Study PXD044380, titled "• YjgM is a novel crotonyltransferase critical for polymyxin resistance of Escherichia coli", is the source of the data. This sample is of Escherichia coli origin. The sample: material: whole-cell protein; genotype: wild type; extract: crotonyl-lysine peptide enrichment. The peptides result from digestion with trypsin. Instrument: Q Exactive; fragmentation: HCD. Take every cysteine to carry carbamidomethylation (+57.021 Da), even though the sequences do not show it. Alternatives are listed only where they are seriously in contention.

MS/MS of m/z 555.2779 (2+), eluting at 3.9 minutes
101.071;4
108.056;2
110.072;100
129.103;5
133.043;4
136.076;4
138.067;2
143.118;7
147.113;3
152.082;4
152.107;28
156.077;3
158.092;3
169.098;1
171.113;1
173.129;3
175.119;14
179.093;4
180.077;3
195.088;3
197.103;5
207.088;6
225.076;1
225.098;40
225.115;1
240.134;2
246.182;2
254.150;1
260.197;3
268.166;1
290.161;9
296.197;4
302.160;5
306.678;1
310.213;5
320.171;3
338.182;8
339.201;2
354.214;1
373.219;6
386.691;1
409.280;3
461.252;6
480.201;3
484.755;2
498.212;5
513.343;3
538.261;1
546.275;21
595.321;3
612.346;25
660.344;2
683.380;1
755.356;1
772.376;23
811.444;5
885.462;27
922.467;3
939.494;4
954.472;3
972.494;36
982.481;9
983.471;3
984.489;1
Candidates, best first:
#1 HSICPSGK[Crotonyl]R	high, 99%
Modifications: crotonylation on K8
Explained intensity: 67%
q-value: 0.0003
Species: Escherichia coli
Fragment matches:
101.071;4 none
108.056;2 none
110.072;100 imm. H
129.103;5 none
133.043;4 imm. C(cam)
136.076;4 none
138.067;2 none
143.118;7 none
147.113;3 none
152.082;4 none
152.107;28 none
156.077;3 none
158.092;3 y1-17
169.098;1 none
171.113;1 none
173.129;3 none
175.119;14 y1
179.093;4 none
180.077;3 none
195.088;3 none
197.103;5 a2
207.088;6 b2-18
225.076;1 none
225.098;40 b2
225.115;1 none
240.134;2 none
246.182;2 none
254.150;1 internal GK[Crotonyl]
260.197;3 none
268.166;1 none
290.161;9 none
296.197;4 none
302.160;5 none
306.678;1 y5(2+)
310.213;5 none
320.171;3 b3-18
338.182;8 b3
339.201;2 none
354.214;1 y2-17
373.219;6 none
386.691;1 y6(2+)
409.280;3 none
461.252;6 none
480.201;3 b4-18
484.755;2 none
498.212;5 b4
513.343;3 none
538.261;1 none
546.275;21 p-18(2+)
595.321;3 y5-17
612.346;25 y5
660.344;2 none
683.380;1 none
755.356;1 y6-17
772.376;23 y6
811.444;5 none
885.462;27 y7
922.467;3 none
939.494;4 none
954.472;3 none
972.494;36 y8
982.481;9 none
983.471;3 none
984.489;1 none